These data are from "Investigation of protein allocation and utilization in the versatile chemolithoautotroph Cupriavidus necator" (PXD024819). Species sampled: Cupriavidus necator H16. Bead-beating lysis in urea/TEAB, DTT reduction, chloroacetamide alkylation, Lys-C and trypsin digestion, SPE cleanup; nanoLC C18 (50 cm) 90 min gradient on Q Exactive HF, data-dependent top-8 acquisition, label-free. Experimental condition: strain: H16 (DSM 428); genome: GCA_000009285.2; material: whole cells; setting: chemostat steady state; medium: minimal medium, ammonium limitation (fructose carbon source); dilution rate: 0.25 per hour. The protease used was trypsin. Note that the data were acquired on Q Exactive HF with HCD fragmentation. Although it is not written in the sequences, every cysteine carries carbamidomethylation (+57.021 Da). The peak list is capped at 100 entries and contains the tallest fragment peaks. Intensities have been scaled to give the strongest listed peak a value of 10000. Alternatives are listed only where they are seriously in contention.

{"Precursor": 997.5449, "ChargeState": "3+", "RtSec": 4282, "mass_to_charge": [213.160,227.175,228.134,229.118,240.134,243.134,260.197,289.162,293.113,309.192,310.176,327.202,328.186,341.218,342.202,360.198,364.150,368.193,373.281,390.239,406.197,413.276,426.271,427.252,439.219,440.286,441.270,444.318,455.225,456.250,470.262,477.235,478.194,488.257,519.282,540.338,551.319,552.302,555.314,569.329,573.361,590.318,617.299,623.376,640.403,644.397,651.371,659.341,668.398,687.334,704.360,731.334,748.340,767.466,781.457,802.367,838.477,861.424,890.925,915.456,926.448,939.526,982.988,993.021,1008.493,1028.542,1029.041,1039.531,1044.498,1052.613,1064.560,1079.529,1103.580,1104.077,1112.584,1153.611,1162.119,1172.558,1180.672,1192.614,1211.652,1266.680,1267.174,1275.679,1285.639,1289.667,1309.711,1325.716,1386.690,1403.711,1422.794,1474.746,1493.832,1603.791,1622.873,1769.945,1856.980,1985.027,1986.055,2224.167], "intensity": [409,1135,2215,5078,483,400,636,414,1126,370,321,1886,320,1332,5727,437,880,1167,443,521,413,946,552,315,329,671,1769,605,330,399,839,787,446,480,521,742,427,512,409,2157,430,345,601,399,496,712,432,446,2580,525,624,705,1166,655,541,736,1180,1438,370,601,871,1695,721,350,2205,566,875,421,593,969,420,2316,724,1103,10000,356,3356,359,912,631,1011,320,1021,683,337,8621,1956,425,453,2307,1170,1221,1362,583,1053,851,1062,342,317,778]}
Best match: VELVQVVPAAQSFEALEQLTGHAEAILK
Certainty: 99%
PTMs: none | Precursor mass error: +0.1 ppm | Bond coverage: 24 of 27 | Species: Cupriavidus necator
Matched peaks:
m/z 213.16: LV internal
m/z 228.13: VQ internal
m/z 229.12: b2
m/z 240.13: PAA internal
m/z 243.13: EL internal
m/z 260.20: y2
m/z 327.20: VQV internal
m/z 341.22: LVQ internal
m/z 342.20: b3
m/z 364.15: SFE internal
m/z 368.19: PAAQ internal
m/z 373.28: y3
m/z 413.28: a4
m/z 426.27: VQVV internal
m/z 427.25: EAIL internal
m/z 440.29: LVQV internal
m/z 441.27: b4
m/z 444.32: y4
m/z 455.23: PAAQS internal
m/z 470.26: y9++
m/z 551.32: b5-H2O
m/z 552.30: b5-NH3
m/z 569.33: b5
m/z 573.36: y5
m/z 640.40: a6
m/z 644.40: y6
m/z 651.37: b6-NH3
m/z 668.40: b6
m/z 767.47: b7
m/z 781.46: y7
m/z 838.48: y8
m/z 939.53: y9
m/z 993.02: y18++
m/z 1028.54: y19++
m/z 1029.04: y19++ M+1
m/z 1052.61: y10
m/z 1103.58: y21-H2O++
m/z 1104.08: y21-NH3++
m/z 1112.58: y21++
m/z 1153.61: y22-NH3++
m/z 1162.12: y22++
m/z 1180.67: y11
m/z 1211.65: y23++
m/z 1266.68: y24-H2O++
m/z 1267.17: y24-NH3++
m/z 1275.68: y24++
m/z 1309.71: y12
m/z 1422.79: y13
m/z 1493.83: y14
m/z 1622.87: y15
m/z 1769.95: y16
m/z 1856.98: y17
m/z 1985.03: y18
m/z 2224.17: y21
Probable second peptide in the scan: LLYEANPIAFLMEQAGGR, 2+, precursor 997.01. Ions: b2 227.18, y3 289.16, y4 360.20, b3 390.24, y5 488.26, b4 519.28, b5 590.32, y6 617.30, b6 704.36, y7 748.34, y8 861.42, y9 1008.49, y10 1079.53, y11 1192.61, y12 1289.67, y13 1403.71, y14 1474.75, y15 1603.79